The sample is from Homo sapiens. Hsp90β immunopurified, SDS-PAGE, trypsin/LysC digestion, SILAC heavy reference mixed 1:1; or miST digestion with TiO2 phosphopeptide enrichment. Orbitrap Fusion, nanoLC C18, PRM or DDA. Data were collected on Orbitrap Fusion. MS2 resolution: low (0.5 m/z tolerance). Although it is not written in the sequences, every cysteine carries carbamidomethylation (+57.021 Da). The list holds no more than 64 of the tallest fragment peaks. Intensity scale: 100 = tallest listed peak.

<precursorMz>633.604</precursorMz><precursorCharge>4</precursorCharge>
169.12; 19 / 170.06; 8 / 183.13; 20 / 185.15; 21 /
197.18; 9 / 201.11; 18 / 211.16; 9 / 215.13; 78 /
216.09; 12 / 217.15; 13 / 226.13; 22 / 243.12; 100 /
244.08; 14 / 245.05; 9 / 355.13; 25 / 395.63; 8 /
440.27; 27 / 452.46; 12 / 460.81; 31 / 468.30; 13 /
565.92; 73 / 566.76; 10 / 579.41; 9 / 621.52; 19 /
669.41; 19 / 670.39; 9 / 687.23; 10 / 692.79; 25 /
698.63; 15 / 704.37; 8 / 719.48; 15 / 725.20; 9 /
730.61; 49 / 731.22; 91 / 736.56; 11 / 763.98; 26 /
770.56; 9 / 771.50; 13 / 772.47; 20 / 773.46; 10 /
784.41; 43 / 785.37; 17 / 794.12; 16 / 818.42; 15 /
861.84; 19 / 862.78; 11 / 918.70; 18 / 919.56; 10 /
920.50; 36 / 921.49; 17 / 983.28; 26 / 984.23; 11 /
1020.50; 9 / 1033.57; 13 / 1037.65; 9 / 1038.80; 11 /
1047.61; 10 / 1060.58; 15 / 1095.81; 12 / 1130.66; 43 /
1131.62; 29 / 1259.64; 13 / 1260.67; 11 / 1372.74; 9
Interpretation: LEVPQEIK(+8.01)DVIEPIK(+8.01)DNDAAIR(+10.01) (almost certain, 99%)
Mods: a heavy SILAC label on K8, a heavy SILAC label on K15 and a heavy SILAC label on R22 | Elemental formula: C92[13C]18H185N21[15N]8O37 | Share of listed intensity explained: 61% | Protein match: Methylenetetrahydrofolate reductase (NADPH) (MTHFR, P42898) | Location: 274-295 | Precursor neutral mass: 2530.387 Da | Order not fixed by the main ion series: L1-E2, P4-Q5, I7-K8, N17-D18, A19-I21
Identified fragments:
y1: 185.15
a2: 215.13
b2: 243.12
y4: 440.27
y8 2+: 460.81
y10 2+: 565.92
y6: 669.41
y6 M+1: 670.39
y12 2+: 687.23
y19 3+: 731.22
y13 2+: 736.56
y20 3+: 763.98
y7: 784.41
y7 M+1: 785.37
y14 2+: 794.12
y16 2+: 918.70
y8: 920.50
y8 M+1: 921.49
y17 2+: 983.28
y9: 1033.57
b18-H2O 2+: 1037.65
b9: 1060.58
y19 2+: 1095.81
y10: 1130.66
y10 M+1: 1131.62
y11: 1259.64
y11 M+1: 1260.67
y12: 1372.74